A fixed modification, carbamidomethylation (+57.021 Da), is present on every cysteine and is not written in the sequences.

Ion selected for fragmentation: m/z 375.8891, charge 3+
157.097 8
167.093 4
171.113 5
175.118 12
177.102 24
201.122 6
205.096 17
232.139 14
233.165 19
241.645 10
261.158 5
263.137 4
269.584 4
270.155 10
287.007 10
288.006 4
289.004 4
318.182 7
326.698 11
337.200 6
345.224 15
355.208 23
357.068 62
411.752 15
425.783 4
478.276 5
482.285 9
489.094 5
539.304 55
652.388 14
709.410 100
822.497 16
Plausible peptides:
1. VGFIGLGHLGR [almost certain]
Modified residues: none
Elemental formula: C52H84N16O12
Theoretical neutral mass: 1124.6455 Da
Error: +0.0 ppm
Backbone bonds with an ion: 9 of 10
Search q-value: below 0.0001
Protein: 3-hydroxyisobutyrate dehydrogenase (hibD, O66454)
Species: Aquifex aeolicus
Precursor neutral mass: 1124.645 Da
Residues the ladder does not order: V1-G2
Identified fragments: b2 = 157.097, int IG = 171.113, y1 = 175.118, int GF-CO = 177.102, int GF = 205.096, y2 = 232.139, int FI-CO = 233.165, y4 2+ = 241.645, int FI = 261.158, y5 2+ = 270.155, y6-NH3 2+ = 318.182, y6 2+ = 326.698, y3 = 345.224, y7 2+ = 355.208, y8 2+ = 411.752, y4 = 482.285, y5 = 539.304, y6 = 652.388, y7 = 709.410, y8 = 822.497

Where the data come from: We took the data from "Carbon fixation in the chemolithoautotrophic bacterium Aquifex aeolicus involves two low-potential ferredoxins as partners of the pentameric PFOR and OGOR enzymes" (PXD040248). The biological source of the sample is Aquifex aeolicus. Enzymatic digestion was performed using trypsin. The peptide ions were fragmented by HCD; the mass spectrometer was Q Exactive.